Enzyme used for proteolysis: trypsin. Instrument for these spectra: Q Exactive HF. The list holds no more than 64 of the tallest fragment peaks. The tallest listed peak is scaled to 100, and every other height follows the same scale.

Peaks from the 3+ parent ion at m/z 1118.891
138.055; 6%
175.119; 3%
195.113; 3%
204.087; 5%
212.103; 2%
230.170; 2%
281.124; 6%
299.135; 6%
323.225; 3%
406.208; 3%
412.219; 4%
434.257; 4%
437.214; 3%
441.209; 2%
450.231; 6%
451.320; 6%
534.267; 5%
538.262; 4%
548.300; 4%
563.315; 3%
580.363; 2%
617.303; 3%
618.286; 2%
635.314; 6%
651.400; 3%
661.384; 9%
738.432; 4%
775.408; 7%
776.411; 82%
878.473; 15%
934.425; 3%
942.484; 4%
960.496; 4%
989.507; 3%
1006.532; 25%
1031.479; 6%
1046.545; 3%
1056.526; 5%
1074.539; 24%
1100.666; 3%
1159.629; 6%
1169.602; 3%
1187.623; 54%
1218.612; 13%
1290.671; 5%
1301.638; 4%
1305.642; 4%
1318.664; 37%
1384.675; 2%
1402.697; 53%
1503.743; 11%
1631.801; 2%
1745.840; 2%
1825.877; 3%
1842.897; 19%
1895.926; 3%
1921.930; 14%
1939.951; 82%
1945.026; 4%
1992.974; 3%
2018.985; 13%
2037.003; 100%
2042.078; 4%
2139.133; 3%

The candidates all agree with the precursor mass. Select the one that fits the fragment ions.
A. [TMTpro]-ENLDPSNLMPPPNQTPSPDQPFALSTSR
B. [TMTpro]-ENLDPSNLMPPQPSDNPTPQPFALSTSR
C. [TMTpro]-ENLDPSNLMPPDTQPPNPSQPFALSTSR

Option A.

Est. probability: 99%
Annotated peaks:
175.119 → y1
195.113 → internal-PP
212.103 → internal-PN
281.124 → internal-PSN-H2O
299.135 → internal-PSN
406.208 → internal-PPPN
412.219 → internal-PSNL
434.257 → b1
437.214 → internal-PPNQ
441.209 → internal-PNQT
450.231 → y4
534.267 → internal-PPPNQ
538.262 → internal-PPNQT
548.300 → b2
563.315 → y5
635.314 → internal-PPPNQT
661.384 → b3
776.411 → b4
878.473 → y8
942.484 → b6-H2O
960.496 → b6
989.507 → y9-NH3
1006.532 → y9
1046.545 → a7
1056.526 → b7-H2O
1074.539 → b7
1159.629 → a8
1169.602 → b8-H2O
1187.623 → b8
1218.612 → y11
1290.671 → a9
1301.638 → b9-NH3
1305.642 → y12
1318.664 → b9
1384.675 → y13-H2O
1402.697 → y13
1503.743 → y14
1631.801 → y15
1745.840 → y16
1825.877 → y17-NH3
1842.897 → y17
1921.930 → y18-H2O
1939.951 → y18
2018.985 → y19-H2O
2037.003 → y19